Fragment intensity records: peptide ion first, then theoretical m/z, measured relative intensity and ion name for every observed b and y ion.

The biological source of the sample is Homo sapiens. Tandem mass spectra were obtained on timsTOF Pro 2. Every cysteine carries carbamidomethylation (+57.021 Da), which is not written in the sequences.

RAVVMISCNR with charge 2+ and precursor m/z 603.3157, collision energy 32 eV
(327.214,861) <b3>,
(426.282,999) <b4>,
(536.225,172) <y4>,
(557.323,792) <b5>,
(649.309,172) <y5>,
(670.407,207) <b6>,
(757.439,172) <b7>,
(780.349,172) <y6>,
(978.486,379) <y8>,
(1031.512,689) <b9>,
(1049.523,792) <y9>

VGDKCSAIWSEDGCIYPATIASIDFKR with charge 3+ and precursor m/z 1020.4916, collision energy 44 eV
(450.282,758) <y3>,
(525.801,224) <y9^2>,
(560.250,465) <b5>,
(609.846,879) <y11^2>,
(691.377,207) <y12^2>,
(718.319,655) <b7>,
(765.425,190) <y6>,
(831.403,448) <b8>,
(836.462,637) <y7>,
(978.480,999) <y17^2>,
(1017.482,172) <b9>,
(1021.996,172) <y18^2>,
(1050.594,723) <y9>,
(1115.036,190) <y19^2>,
(1218.684,740) <y11>,
(1381.747,482) <y12>

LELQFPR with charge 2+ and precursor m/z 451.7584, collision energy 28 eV
(243.134,116) <b2>,
(272.172,232) <y2>,
(419.240,423) <y3>,
(484.277,83) <b4>,
(547.299,427) <y4>,
(660.383,999) <y5>,
(789.425,257) <y6>

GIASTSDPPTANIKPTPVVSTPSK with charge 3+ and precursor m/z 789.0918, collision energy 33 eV
(234.145,232) <y2>,
(242.150,192) <b3>,
(329.182,126) <b4>,
(331.198,257) <y3>,
(407.737,419) <y8^2>,
(430.230,252) <b5>,
(432.245,227) <y4>,
(517.262,232) <b6>,
(519.277,267) <y5>,
(570.835,116) <y11^2>,
(618.346,50) <y6>,
(627.377,262) <y12^2>,
(632.289,156) <b7>,
(684.398,313) <y13^2>,
(814.467,111) <y8>,
(818.967,293) <y16^2>,
(867.493,999) <y17^2>,
(925.007,141) <y18^2>,
(968.523,565) <y19^2>,
(1012.567,474) <y10>,
(1018.039,55) <b21^2>,
(1019.047,192) <y20^2>,
(1062.563,348) <y21^2>,
(1098.081,217) <y22^2>,
(1112.522,126) <b12>,
(1140.662,187) <y11>,
(1367.789,55) <y13>,
(1438.826,136) <y14>

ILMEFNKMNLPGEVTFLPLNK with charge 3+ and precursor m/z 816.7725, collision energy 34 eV
(227.175,291) <b2>,
(471.293,999) <y4>,
(487.258,191) <b4>,
(504.256,418) <b8^2>,
(561.278,936) <b9^2>,
(584.377,91) <y5>,
(607.843,100) <y11^2>,
(731.445,200) <y6>,
(748.370,209) <b6>,
(832.493,291) <y7>,
(931.561,209) <y8>,
(981.529,381) <y17^2>,
(1007.505,281) <b8>,
(1060.604,336) <y9>,
(1117.625,390) <y10>,
(1121.548,309) <b9>,
(1168.113,245) <y20^2>,
(1214.678,100) <y11>,
(1234.632,91) <b10>

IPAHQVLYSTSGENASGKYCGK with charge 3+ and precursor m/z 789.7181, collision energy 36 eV
(364.165,224) <y3>,
(380.229,642) <b7^2>,
(400.192,306) <y7^2>,
(419.240,418) <b4>,
(435.711,459) <y8^2>,
(492.732,479) <y9^2>,
(505.277,612) <b9^2>,
(527.228,612) <y4>,
(547.299,428) <b5>,
(555.801,979) <b10^2>,
(557.253,744) <y10^2>,
(585.764,459) <y11^2>,
(629.280,357) <y12^2>,
(646.367,479) <b6>,
(679.804,550) <y13^2>,
(712.345,336) <y6>,
(723.320,367) <y14^2>,
(759.451,693) <b7>,
(784.889,235) <b15^2>,
(799.377,224) <y7>,
(804.852,632) <y15^2>,
(861.394,601) <y16^2>,
(870.414,652) <y8>,
(922.515,112) <b8>,
(974.957,102) <y18^2>,
(984.457,367) <y9>,
(1009.547,418) <b9>,
(1079.005,102) <y20^2>,
(1110.594,133) <b10>,
(1111.021,245) <b21^2>,
(1113.499,398) <y10>,
(1127.531,999) <y21^2>,
(1170.521,245) <y11>,
(1257.553,245) <y12>,
(1383.690,102) <b13>,
(1445.633,224) <y14>

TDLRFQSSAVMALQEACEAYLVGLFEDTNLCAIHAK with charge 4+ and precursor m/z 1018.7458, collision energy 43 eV
(218.150,245) <y2>,
(355.209,795) <y3>,
(503.751,826) <b9^2>,
(514.271,112) <y9^2>,
(539.330,245) <y5>,
(553.285,683) <b10^2>,
(571.785,224) <y10^2>,
(618.806,999) <b11^2>,
(633.336,285) <b5>,
(636.306,489) <y11^2>,
(654.324,469) <b12^2>,
(699.361,387) <y6>,
(709.840,428) <y12^2>,
(710.866,357) <b13^2>,
(761.394,235) <b6>,
(774.896,204) <b14^2>,
(812.445,245) <y7>,
(839.417,836) <b15^2>,
(844.427,428) <y15^2>,
(900.969,153) <y16^2>,
(926.488,265) <y8>,
(935.458,224) <b8>,
(982.501,367) <y17^2>,
(1006.495,265) <b9>,
(1018.020,530) <y18^2>,
(1019.472,316) <b18^2>,
(1027.535,387) <y9>,
(1105.564,714) <b10>,
(1142.562,316) <y10>,
(1162.556,377) <y20^2>,
(1198.075,408) <y21^2>,
(1236.604,296) <b11>,
(1242.599,326) <b22^2>,
(1262.596,591) <y22^2>,
(1271.605,265) <y11>,
(1307.641,367) <b12>,
(1326.625,652) <y23^2>,
(1327.651,133) <b24^2>,
(1383.167,387) <y24^2>,
(1418.673,265) <y12>,
(1418.686,285) <y25^2>,
(1420.725,102) <b13>,
(1484.206,102) <y26^2>,
(1531.757,102) <y13>,
(1533.740,112) <y27^2>,
(1548.784,112) <b14>,
(1588.779,255) <y14>,
(1656.291,102) <y30^2>,
(1687.847,224) <y15>

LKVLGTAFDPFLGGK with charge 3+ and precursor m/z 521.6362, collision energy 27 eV
(261.156,253) <y3>,
(261.158,289) <y5^2>,
(309.684,385) <y6^2>,
(341.255,337) <b3>,
(367.198,662) <y7^2>,
(374.240,505) <y4>,
(454.339,265) <b4>,
(476.250,626) <y9^2>,
(511.360,277) <b5>,
(521.308,541) <y5>,
(612.408,373) <b6>,
(618.361,999) <y6>,
(661.361,903) <y13^2>,
(683.445,301) <b7>,
(733.388,277) <y7>,
(880.456,313) <y8>,
(945.540,120) <b9>

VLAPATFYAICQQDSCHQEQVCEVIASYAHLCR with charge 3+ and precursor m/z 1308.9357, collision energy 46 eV
(452.287,999) <b5>,
(977.462,539) <y8>,
(1047.587,317) <b10>,
(1174.022,428) <y19^2>,
(1439.610,951) <y23^2>,
(1478.688,206) <y12>,
(1613.202,159) <y26^2>

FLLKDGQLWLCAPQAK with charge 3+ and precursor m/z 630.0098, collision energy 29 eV
(261.160,363) <b2>,
(337.668,311) <y6^2>,
(346.208,81) <y3>,
(374.244,377) <b3>,
(394.210,503) <y7^2>,
(443.261,621) <y4>,
(458.269,96) <b8^2>,
(487.250,215) <y8^2>,
(502.339,170) <b4>,
(514.298,459) <y5>,
(543.792,444) <y9^2>,
(551.308,326) <b9^2>,
(607.850,392) <b10^2>,
(674.329,999) <y6>,
(757.893,207) <y13^2>,
(787.413,155) <y7>,
(802.446,370) <b7>,
(814.435,200) <y14^2>,
(835.940,385) <b14^2>,
(915.530,311) <b8>,
(973.492,163) <y8>,
(1101.609,296) <b9>,
(1214.693,81) <b10>,
(1271.656,311) <y11>